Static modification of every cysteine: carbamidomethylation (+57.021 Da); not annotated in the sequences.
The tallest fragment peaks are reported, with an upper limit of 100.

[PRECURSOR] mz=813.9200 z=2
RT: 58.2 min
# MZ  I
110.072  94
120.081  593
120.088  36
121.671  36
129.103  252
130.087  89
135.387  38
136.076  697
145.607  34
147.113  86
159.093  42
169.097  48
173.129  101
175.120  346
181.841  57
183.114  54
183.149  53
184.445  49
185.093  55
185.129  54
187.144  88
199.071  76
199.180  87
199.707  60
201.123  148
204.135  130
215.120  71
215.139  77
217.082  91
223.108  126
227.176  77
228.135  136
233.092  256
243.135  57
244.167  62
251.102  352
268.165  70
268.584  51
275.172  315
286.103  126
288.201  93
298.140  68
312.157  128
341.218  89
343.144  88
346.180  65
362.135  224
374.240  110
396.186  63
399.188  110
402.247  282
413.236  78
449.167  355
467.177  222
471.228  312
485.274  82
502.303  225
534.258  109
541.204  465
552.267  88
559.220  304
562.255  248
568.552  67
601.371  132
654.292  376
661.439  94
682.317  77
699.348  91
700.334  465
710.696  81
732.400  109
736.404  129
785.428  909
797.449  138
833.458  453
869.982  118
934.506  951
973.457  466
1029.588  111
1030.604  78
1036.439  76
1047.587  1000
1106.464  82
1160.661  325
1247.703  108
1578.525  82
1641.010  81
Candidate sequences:
#1 YSESILTTMVQVAGK - good
Chemical formula: C71H119N17O24S
Theoretical neutral mass: 1625.8335 Da
Measured neutral mass: 1625.825 Da
Ions assigned: 147.113 y(1), 204.135 y(2), 275.172 y(3), 374.240 y(4), 502.303 y(5), 601.371 y(6), 732.400 y(7), 833.458 y(8), 934.506 y(9), 1047.587 y(10), 1160.661 y(11), 1247.703 y(12), 251.102 b(2), 467.177 b(4), 129.103 y(1)-H2O, 130.087 y(1)-NH3, 485.274 y(5)-NH3, 1029.588 y(10)-H2O, 233.092 b(2)-H2O, 362.135 b(3)-H2O, 449.167 b(4)-H2O, 562.255 b(5)-H2O, 223.108 a(2), 173.129 internal-SI-CO, 183.114 internal-SI-H2O, 187.144 internal-LT-CO, 199.071 internal-SE-H2O, 199.180 internal-IL-CO, 201.123 internal-SI, 215.139 internal-LT, 217.082 internal-SE, 227.176 internal-IL, 228.135 internal-VQ, 136.076 imm(Y)

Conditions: The biological material was derived from Homo sapiens. These are HCD spectra.